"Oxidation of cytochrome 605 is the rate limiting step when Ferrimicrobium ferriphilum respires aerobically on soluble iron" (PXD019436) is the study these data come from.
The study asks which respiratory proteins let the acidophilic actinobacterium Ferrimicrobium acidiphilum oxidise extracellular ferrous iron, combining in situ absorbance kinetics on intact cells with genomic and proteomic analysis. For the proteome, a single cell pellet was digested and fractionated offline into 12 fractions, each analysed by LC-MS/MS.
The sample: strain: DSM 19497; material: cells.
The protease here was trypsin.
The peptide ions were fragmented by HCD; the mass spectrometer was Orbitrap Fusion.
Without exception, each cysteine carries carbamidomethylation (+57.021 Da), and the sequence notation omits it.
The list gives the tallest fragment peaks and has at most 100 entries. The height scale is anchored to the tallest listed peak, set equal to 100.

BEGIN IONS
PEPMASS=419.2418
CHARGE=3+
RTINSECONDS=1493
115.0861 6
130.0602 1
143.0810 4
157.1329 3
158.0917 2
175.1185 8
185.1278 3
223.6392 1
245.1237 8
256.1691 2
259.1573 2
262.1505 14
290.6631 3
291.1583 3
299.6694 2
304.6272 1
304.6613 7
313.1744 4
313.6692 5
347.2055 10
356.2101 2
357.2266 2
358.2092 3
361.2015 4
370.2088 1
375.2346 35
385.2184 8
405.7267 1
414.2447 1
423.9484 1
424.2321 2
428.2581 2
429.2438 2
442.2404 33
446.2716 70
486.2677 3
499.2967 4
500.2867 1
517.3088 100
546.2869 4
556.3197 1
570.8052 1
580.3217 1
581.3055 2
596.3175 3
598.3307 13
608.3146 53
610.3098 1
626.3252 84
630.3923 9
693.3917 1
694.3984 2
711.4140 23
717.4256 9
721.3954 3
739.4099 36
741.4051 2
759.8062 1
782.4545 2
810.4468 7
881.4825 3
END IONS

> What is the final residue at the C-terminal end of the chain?
Residue: arginine (R).

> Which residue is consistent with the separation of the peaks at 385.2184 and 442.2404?
Measured gap 57.0220 versus residue mass 57.0215: a match to glycine (G).

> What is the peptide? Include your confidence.
- RVEGPSIAALSR, probability 0.99

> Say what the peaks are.
115.0861 internal-AA-CO, 143.0810 internal-AA, 157.1329 internal-IA-CO, 158.0917 y1-NH3, 175.1185 y1, 185.1278 internal-IA, 223.6392 y4 2+, 245.1237 y2-NH3, 259.1573 y5 2+, 262.1505 y2, 304.6613 b6-H2O 2+, 313.6692 b6 2+, 357.2266 a3, 358.2092 y3-NH3, 361.2015 b7-H2O 2+, 370.2088 b7 2+, 375.2346 y3, 385.2184 b3, 405.7267 b8 2+, 414.2447 a4, 424.2321 b4-H2O, 428.2581 y4-H2O, 429.2438 y4-NH3, 442.2404 b4, 446.2716 y4, 499.2967 y5-H2O, 500.2867 y5-NH3, 517.3088 y5, 598.3307 a6, 608.3146 b6-H2O, 626.3252 b6, 630.3923 y6, 711.4140 a7, 717.4256 y7, 721.3954 b7-H2O, 739.4099 b7, 782.4545 a8, 810.4468 b8, 881.4825 b9

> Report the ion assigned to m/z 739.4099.
Ion: b7. m/z: 739.4099. Corresponds to the first 7 residues (RVEGPSI), charge 1+.

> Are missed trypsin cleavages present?
Missed cleavage count: 1; located after R1.